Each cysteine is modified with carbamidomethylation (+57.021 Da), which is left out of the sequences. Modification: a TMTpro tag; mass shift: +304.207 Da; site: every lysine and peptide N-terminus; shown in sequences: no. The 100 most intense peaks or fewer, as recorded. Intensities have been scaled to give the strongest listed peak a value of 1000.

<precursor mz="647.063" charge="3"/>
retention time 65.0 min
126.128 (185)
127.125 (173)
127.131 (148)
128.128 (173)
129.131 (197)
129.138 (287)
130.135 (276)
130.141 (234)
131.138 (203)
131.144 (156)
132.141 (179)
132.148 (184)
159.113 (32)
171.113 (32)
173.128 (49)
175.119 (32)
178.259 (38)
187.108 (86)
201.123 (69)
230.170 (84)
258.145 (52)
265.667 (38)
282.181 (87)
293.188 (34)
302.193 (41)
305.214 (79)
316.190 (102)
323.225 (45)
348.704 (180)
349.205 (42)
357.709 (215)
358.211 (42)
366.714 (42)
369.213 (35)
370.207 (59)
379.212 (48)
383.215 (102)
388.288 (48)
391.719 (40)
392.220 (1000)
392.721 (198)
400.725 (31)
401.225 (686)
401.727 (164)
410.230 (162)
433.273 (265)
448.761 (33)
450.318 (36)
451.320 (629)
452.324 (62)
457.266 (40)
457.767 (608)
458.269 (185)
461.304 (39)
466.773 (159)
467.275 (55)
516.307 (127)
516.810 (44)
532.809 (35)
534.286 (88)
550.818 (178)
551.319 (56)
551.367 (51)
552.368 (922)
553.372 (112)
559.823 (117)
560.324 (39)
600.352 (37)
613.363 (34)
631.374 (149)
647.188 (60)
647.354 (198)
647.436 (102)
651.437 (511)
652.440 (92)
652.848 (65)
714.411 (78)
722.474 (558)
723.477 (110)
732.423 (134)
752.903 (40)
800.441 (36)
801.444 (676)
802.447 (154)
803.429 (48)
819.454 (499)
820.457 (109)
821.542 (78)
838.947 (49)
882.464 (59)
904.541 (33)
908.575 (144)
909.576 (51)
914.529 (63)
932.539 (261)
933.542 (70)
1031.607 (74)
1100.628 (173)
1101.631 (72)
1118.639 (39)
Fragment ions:
m/z 451.32: y1
m/z 552.37: y2
m/z 651.44: y3
m/z 722.47: y4
m/z 821.54: y5
m/z 908.58: y6
m/z 433.27: b2
m/z 631.37: b4
m/z 732.42: b5
m/z 819.45: b6
m/z 932.54: b7
m/z 1031.61: b8
m/z 1118.64: b9
m/z 613.36: b4-H2O
m/z 714.41: b5-H2O
m/z 801.44: b6-H2O
m/z 914.53: b7-H2O
m/z 1100.63: b9-H2O
m/z 904.54: a7
m/z 159.11: VS-CO internal
m/z 171.11: VA internal
m/z 173.13: SL-CO internal
m/z 187.11: VS internal
m/z 201.12: SL internal
m/z 258.15: SVA internal
m/z 305.21: intact tag
m/z 126.13: tag reporter
m/z 127.13: tag reporter
m/z 127.13: tag reporter
m/z 128.13: tag reporter
m/z 129.13: tag reporter
m/z 129.14: tag reporter
m/z 130.14: tag reporter
m/z 130.14: tag reporter
m/z 131.14: tag reporter
m/z 131.14: tag reporter
m/z 132.14: tag reporter
m/z 132.15: tag reporter
m/z 452.32: y1 iso1
m/z 553.37: y2 iso1
m/z 652.44: y3 iso1
m/z 723.48: y4 iso1
m/z 802.45: b6-H2O iso1
m/z 820.46: b6 iso1
m/z 909.58: y6 iso1
m/z 933.54: b7 iso1
m/z 1101.63: b9-H2O iso1
Plausible peptides:
* GAPTTSLVSVAVTK (prob. 99%)
PTMs: only the fixed ones; Share of listed intensity explained: 59%; Backbone bonds with an ion: 11 of 13; Order taken from the database: G1-A2, P3-T4

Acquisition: Sample species: Mus musculus. Sample details: material: heart. Digestion protease: trypsin. The measurements used Orbitrap Fusion Lumos as the mass spectrometer and HCD for fragmentation.